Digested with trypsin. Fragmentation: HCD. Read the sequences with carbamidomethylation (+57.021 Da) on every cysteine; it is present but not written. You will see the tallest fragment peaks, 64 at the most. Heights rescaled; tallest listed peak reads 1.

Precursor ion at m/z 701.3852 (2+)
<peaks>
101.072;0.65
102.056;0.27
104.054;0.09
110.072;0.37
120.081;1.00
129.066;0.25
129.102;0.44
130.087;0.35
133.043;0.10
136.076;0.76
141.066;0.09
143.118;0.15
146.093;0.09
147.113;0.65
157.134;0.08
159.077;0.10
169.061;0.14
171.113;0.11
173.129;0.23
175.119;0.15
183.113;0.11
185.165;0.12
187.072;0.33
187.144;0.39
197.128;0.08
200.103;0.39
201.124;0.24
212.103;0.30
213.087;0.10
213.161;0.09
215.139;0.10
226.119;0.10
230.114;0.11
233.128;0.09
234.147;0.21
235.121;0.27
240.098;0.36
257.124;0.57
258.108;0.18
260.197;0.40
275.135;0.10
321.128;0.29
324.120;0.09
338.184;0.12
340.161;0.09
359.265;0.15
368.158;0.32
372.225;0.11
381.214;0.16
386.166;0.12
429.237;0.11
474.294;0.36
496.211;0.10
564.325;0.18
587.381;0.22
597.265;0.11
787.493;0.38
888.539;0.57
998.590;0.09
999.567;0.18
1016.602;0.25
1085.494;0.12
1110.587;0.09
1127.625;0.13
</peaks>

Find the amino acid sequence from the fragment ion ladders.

Precursor neutral mass is 1400.756 Da (m/z 701.3852, charge state 2+).

y ladder as read from the C-terminus, with water plus a proton (19.018) as the base:
y1 147.113: +128.095 = K
y2 260.197: +113.084 = L/I
y3 359.265: +99.068 = V
y4 474.294: +115.029 = D
y5 587.381: +113.087 = L/I
y7 787.493: +200.112 = a mass that would fit L/I + S, or T + V
y8 888.539: +101.046 = T
y9 1016.602: +128.063 = Q
Remainder from the last y ion to MH+: 385.16 = a stretch of undetermined residues

Reading the b ions from the N-terminus, with a proton (1.007) as the start:
b? 187.072: +186.065 = a mass that would fit W, or A + D, or E + G
b? 258.108: +71.036 = A
b? 386.166: +128.058 = Q

Result: <gap 186.065>AQQT<gap 200.112>LDVLK, incomplete where a mass is shown. L stands for leucine or isoleucine, which have the same mass.

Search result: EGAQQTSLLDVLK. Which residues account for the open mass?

EG weighs 186.064, for the gap of 186.065.
SL weighs 200.116, for the gap of 200.112.
The whole peptide comes to 1400.751 Da, against 1400.756 measured.

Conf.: very strong, 99%
Fragment matches: 101.07 imm. Q; 102.06 a1; 129.07 internal GA; 129.10 y1-H2O; 130.09 y1-NH3; 147.11 y1; 159.08 a2; 169.06 b2-H2O; 173.13 internal SL-CO; 183.11 internal SL-H2O; 185.17 internal VL-CO; 187.07 b2; 200.10 internal AQ; 201.12 internal SL; 213.16 internal VL; 230.11 a3; 240.10 b3-H2O; 257.12 internal QQ; 258.11 b3; 260.20 y2; 359.27 y3; 368.16 b4-H2O; 386.17 b4; 429.24 internal SLLD; 474.29 y4; 496.21 b5-H2O; 564.33 y10-NH3²⁺; 587.38 y5; 597.27 b6-H2O; 787.49 y7; 888.54 y8; 998.59 y9-H2O; 999.57 y9-NH3; 1016.60 y9; 1127.63 y10-NH3